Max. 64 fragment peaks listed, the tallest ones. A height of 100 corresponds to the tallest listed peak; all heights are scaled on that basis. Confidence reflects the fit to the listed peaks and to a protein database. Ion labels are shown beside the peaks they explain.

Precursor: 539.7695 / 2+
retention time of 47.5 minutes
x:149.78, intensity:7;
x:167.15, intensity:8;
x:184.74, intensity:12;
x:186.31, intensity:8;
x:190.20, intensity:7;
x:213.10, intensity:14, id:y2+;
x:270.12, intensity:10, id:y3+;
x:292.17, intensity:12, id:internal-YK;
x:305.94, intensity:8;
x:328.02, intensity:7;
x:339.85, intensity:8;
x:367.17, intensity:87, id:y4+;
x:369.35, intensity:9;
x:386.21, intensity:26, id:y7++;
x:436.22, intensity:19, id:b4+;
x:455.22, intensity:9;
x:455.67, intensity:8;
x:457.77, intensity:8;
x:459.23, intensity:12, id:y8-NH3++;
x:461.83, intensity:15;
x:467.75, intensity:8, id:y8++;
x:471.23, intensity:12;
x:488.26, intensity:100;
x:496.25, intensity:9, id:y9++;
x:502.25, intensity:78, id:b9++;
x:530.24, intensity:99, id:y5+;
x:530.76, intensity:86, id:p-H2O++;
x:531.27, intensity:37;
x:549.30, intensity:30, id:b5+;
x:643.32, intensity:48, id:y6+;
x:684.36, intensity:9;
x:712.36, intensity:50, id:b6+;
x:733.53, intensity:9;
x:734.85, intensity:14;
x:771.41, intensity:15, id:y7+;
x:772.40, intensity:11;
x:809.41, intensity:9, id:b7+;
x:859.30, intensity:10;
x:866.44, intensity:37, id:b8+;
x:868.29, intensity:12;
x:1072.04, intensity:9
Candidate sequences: {"SGYKIYPGHG": "99%"}
Modified residues: none
Monoisotopic mass: 1077.5243 Da
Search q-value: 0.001
Source protein: Large ribosomal subunit protein eL24 (RPL24, P83731)
Position in protein: 9-18
Neutral mass: 1077.524 Da
Stretches of unproven order: none

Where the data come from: Species: Homo sapiens. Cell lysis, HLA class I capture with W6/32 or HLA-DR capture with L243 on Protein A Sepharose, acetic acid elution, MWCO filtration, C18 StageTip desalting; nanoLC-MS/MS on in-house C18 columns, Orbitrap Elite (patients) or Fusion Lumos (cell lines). The sample: material: peripheral blood mononuclear cells; clinical group: acute myeloid leukemia; extract: HLA-bound peptides (immunoprecipitation). The peptides under study were measured in the absence of a protease digestion step. Peptides were fragmented with CID.